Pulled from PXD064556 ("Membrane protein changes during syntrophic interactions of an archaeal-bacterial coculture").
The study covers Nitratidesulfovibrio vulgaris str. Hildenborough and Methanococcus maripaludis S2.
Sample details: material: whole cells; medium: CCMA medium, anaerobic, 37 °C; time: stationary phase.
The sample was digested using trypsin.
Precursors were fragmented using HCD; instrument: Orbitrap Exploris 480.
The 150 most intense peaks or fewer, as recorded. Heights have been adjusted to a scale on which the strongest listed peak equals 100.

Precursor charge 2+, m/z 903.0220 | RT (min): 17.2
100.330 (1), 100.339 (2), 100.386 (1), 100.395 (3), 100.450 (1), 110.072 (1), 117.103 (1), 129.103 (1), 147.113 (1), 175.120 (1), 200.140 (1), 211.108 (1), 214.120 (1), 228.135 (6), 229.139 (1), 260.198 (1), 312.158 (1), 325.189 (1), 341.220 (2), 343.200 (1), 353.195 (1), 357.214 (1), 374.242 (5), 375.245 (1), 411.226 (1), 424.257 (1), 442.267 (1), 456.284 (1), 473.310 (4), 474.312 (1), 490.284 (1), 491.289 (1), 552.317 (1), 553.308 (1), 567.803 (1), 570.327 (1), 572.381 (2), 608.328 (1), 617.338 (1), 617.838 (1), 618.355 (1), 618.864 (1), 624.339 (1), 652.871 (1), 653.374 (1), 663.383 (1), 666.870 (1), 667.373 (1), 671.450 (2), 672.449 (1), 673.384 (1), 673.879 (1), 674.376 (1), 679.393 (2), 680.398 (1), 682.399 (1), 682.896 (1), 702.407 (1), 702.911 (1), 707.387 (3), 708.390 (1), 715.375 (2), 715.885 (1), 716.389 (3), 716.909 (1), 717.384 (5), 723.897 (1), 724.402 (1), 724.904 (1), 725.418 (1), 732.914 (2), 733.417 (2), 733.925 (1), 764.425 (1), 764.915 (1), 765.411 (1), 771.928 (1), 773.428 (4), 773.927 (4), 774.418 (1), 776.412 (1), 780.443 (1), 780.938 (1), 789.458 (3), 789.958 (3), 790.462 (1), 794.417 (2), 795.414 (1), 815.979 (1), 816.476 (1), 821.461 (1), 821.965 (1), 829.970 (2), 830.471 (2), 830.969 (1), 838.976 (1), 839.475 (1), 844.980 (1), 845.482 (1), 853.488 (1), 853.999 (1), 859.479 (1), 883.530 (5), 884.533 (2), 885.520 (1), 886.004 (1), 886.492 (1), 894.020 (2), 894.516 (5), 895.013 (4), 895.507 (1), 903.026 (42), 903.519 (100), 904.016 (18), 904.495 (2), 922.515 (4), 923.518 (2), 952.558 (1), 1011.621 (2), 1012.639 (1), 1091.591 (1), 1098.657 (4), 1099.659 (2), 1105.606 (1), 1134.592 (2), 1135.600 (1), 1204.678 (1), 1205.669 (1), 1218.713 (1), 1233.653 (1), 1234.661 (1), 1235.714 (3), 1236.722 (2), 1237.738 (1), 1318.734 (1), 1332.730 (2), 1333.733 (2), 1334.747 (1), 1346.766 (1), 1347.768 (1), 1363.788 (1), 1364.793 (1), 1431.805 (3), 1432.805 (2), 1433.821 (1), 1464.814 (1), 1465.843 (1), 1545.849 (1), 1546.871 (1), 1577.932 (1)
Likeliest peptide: VQLTQHSKPDVVVNIK, 0.99
Mods: none
Chemical formula: C80H137N23O24
Monoisotopic mass: 1804.0207 Da
Explained intensity: 54%
Cleavages seen: 14 of 15
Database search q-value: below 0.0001
Source protein: Desulfoferrodoxin, ferrous iron-binding site (rbo, Q6LY36)
Position in protein: 69-84
Measured neutral mass: 1804.029 Da
Annotated peaks:
* 110.072 = imm H
* 129.103 = y1-H2O
* 147.113 = y1
* 200.140 = a2
* 211.108 = b2-NH3
* 214.120 = int(VN)
* 228.135 = b2
* 229.139 = b2 isotope
* 260.198 = y2
* 312.158 = int(PDV)
* 325.189 = int(QLT-H2O)
* 341.220 = b3
* 343.200 = int(QLT)
* 353.195 = int(HSK)
* 357.214 = y3-NH3
* 374.242 = y3
* 375.245 = y3 isotope
* 411.226 = int(PDVV)
* 424.257 = b4-H2O
* 442.267 = b4
* 456.284 = y4-NH3
* 473.310 = y4
* 474.312 = y4 isotope
* 552.317 = b5-H2O
* 553.308 = b5-NH3
* 567.803 = b10++
* 570.327 = b5
* 572.381 = y5
* 608.328 = b11-H2O++
* 617.338 = b11++
* 617.838 = b11++ isotope
* 618.355 = y11++
* 624.339 = int(PDVVVN)
* 666.870 = b12++
* 667.373 = b12++ isotope
* 671.450 = y6
* 672.449 = y6 isotope
* 673.384 = y12-H2O++
* 673.879 = y12-NH3++
* 674.376 = y12-NH3++ isotope
* 679.393 = a6
* 680.398 = a6 isotope
* 682.399 = y12++
* 682.896 = y12++ isotope
* 707.387 = b6
* 708.390 = b6 isotope
* 724.402 = y13-NH3++
* 724.904 = y13-NH3++ isotope
* 732.914 = y13++
* 733.417 = y13++ isotope
* 733.925 = y13++ 2nd isotope
* 764.425 = b14-H2O++
* 764.915 = b14-NH3++
* 765.411 = b14-NH3++ isotope
* 773.428 = b14++
* 773.927 = b14++ isotope
* 776.412 = b7-H2O
* 780.443 = y14-H2O++
* 780.938 = y14-NH3++
* 789.458 = y14++
* 789.958 = y14++ isotope
* 790.462 = y14++ 2nd isotope
* 794.417 = b7
* 795.414 = b7 isotope
* 821.461 = b15-NH3++
* 821.965 = b15-NH3++ isotope
* 829.970 = b15++
* 830.471 = b15++ isotope
* 830.969 = b15++ 2nd isotope
* 844.980 = y15-NH3++
* 845.482 = y15-NH3++ isotope
* 853.488 = y15++
* 883.530 = y8
* 884.533 = y8 isotope
* 894.020 = p-H2O++
* 894.516 = p-NH3++
* 895.013 = p-NH3++ isotope
* 895.507 = p-NH3++ 2nd isotope
* 903.026 = p++
* 922.515 = b8
* 923.518 = b8 isotope
* 1011.621 = y9
* 1098.657 = y10
* 1099.659 = y10 isotope
* 1134.592 = b10
* 1135.600 = b10 isotope
* 1205.669 = a11
* 1233.653 = b11
* 1234.661 = b11 isotope
* 1235.714 = y11
* 1236.722 = y11 isotope
* 1332.730 = b12
* 1333.733 = b12 isotope
* 1334.747 = b12 2nd isotope
* 1363.788 = y12
* 1364.793 = y12 isotope
* 1431.805 = b13
* 1432.805 = b13 isotope
* 1464.814 = y13
* 1545.849 = b14